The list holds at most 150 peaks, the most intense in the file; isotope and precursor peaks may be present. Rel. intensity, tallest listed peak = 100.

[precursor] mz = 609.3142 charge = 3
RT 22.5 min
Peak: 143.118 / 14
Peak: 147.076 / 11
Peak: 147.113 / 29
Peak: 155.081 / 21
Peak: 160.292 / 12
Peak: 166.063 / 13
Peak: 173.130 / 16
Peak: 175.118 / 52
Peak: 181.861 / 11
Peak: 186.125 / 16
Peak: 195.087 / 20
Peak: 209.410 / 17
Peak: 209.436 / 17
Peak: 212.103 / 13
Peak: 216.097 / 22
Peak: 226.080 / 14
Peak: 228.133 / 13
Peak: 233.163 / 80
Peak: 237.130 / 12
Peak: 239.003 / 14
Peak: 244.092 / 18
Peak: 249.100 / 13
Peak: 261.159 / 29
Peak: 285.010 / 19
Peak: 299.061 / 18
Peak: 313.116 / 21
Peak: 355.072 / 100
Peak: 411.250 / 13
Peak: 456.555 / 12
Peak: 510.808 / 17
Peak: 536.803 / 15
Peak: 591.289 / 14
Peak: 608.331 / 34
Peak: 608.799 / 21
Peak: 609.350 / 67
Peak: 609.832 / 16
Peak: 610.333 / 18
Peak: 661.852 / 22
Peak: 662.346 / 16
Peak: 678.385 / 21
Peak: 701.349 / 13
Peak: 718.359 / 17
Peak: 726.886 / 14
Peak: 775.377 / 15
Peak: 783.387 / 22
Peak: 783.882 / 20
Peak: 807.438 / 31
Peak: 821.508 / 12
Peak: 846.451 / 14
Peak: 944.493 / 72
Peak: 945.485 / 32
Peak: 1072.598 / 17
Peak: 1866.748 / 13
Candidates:
1) FLNESYKHEQVYIR, firm, 99%
Modified residues: none; Formula: C84H124N22O24; Monoisotopic mass: 1824.9159 Da; Share of listed intensity explained: 33%; Bond coverage: 8 of 13; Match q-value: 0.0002; Protein's organism: Homo sapiens; Observed mass: 1824.921 Da; Stretches of unproven order: F1-L2, N3-E4, Q10-I13
Assigned peaks: 175.118 [y1], 233.163 [a2], 261.159 [b2], 536.803 [y8 2+], 591.289 [b5], 661.852 [y10 2+], 678.385 [y5], 783.387 [y12 2+], 783.882 [y12 2+ M+1], 807.438 [y6], 944.493 [y7], 1072.598 [y8]

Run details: Species sampled: Homo sapiens. The sample: material: whole ejaculate; clinical group: healthy normozoospermic fertile. The digesting enzyme was trypsin. What were the spectra measured on? Q Exactive HF.